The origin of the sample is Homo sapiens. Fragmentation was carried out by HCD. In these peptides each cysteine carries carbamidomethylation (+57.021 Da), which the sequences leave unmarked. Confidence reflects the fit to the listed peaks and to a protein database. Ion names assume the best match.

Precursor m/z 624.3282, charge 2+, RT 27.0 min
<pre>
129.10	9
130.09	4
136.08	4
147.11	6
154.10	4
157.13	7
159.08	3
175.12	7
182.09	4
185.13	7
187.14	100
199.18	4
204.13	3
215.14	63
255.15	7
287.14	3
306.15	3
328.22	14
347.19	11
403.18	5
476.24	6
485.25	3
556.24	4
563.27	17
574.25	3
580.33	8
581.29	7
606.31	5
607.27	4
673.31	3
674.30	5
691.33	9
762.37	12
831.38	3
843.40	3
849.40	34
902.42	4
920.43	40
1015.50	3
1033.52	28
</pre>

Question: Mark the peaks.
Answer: 147.11 [y1], 347.19 [y3], 476.24 [y4], 563.27 [y5], 691.33 [y6], 762.37 [y7], 849.40 [y8], 920.43 [y9], 1033.52 [y10], 215.14 [b2], 328.22 [b3], 129.10 [y1-18], 130.09 [y1-17], 673.31 [y6-18], 674.30 [y6-17], 831.38 [y8-18], 902.42 [y9-18], 1015.50 [y10-18], 187.14 [a2], 157.13 [internal LA-28], 159.08 [internal AS], 185.13 [internal LA], 287.14 [internal SAQ]

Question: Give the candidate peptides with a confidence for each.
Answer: TLLASAQSEAEK
Certainty: very strong, 99%

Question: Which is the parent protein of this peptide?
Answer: U5 small nuclear ribonucleoprotein 200 kDa helicase (SNRNP200, O75643), residues 332 to 343.

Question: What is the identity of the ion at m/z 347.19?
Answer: Assignment for m/z 347.19: y3, i.e. the last 3 residues (AEK), charge 1+.

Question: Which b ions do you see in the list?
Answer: b2 and b3.

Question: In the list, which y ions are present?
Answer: y1, y3, y4, y5, y6, y7, y8, y9 and y10.